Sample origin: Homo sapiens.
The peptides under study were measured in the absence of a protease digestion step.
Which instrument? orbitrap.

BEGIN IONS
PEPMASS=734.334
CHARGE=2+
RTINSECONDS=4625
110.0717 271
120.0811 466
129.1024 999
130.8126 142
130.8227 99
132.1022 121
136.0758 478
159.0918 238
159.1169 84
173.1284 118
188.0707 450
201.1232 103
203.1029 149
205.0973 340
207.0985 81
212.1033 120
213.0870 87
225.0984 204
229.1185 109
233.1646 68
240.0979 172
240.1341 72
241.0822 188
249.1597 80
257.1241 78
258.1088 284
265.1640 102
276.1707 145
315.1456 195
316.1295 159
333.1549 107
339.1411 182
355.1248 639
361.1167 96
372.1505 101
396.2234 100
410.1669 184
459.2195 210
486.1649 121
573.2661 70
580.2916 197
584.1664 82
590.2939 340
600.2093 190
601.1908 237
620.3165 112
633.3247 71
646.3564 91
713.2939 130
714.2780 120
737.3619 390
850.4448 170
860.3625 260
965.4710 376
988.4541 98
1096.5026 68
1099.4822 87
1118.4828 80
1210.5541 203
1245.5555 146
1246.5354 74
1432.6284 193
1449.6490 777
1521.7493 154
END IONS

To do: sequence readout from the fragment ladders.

Since the precursor at m/z 734.334 has charge 2+, its neutral mass is 1466.653 Da.

In the y series, reading runs from the C-terminus and begins at water plus a proton (19.018):
y1 205.0973: +186.0795 = W
y2 333.1549: +128.0576 = Q
y4 590.2939: +257.1390 = maybe E + K, or R + T; order not shown
y5 737.3619: +147.0680 = F
y6 850.4448: +113.0829 = L/I
y7 965.4710: +115.0262 = D
y8 1096.5026: +131.0316 = M
y9 1210.5541: +114.0515 = N
Last y ion to MH+: 257.11 = maybe A + W, or E + Q; order not shown

The b series goes from the N-terminus, and its starting value is a proton (1.007):
b2 258.1088: +257.1015 = maybe A + W, or E + Q; order not shown
b3 372.1505: +114.0417 = N

So far the sequence reads [257.1015]NMDLF[257.1390]QW, with masses in place of the unread parts. L is written for L/I.

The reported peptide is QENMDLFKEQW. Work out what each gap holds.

The gap of 257.1015 is QE, calculated 257.101.
The gap of 257.1390 is KE, calculated 257.138.
Whole peptide: calculated 1466.650 Da, measured 1466.653.

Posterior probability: 0.99
Marked peaks:
355.1248  b3-NH3
120.0811  Imm-F
737.3619  y5
965.4710  y7
590.2939  y4
205.0973  y1
258.1088  b2
860.3625  b7-H2O
159.0918  Imm-W
601.1908  b5-NH3
1210.5541  y9
315.1456  y2-H2O
600.2093  b5-H2O
241.0822  b2-NH3
240.0979  b2-H2O
850.4448  y6
316.1295  y2-NH3
1245.5555  b10-H2O
276.1707  int. FK
713.2939  b6-H2O
486.1649  b4-NH3
714.2780  b6-NH3
229.1185  int. DL
333.1549  y2
201.1232  int. DL-CO
372.1505  b3
988.4541  b8-H2O
361.1167  int. NMD
1118.4828  b9-NH3
1246.5354  b10-NH3
573.2661  y4-NH3
1096.5026  y8